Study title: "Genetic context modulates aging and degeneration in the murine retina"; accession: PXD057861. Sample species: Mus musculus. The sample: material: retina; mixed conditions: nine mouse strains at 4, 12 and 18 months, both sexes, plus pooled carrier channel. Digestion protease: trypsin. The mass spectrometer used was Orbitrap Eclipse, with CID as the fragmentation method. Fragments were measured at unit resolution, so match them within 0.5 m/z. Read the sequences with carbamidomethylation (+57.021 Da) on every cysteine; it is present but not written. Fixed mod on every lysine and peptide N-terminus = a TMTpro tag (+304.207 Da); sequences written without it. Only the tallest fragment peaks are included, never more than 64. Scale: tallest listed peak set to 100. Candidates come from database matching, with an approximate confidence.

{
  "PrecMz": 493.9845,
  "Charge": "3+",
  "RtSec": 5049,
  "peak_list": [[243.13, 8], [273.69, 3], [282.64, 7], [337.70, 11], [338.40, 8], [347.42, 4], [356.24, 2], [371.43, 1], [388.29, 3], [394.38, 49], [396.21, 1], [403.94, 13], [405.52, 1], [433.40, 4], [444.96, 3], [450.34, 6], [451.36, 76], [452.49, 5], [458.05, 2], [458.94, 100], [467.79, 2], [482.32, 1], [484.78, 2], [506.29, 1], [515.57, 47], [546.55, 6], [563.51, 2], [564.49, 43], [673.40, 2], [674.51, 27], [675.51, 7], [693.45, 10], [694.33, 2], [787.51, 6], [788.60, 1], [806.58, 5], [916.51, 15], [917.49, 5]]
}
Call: QLQLELK (99%)
PTMs: only the fixed ones
Elemental formula: C55[13C]14H120N12[15N]4O18
Explained intensity: 85%
From protein: Coronin-2B (Coro2b, Q8BH44)
Organism: Mus musculus
Stretches of unproven order: Q1-Q3
Ion assignments:
b(3)++: 337.70
y(3)++: 347.42
b(4)++: 394.38
y(4)++: 403.94
y(1): 451.36
y(1) 13C: 452.49
b(5)++: 458.94
b(6)++: 515.57
y(2): 564.49
b(3): 674.51
y(3): 693.45
y(3) 13C: 694.33
b(4): 787.51
y(4): 806.58
b(5): 916.51
b(5) 13C: 917.49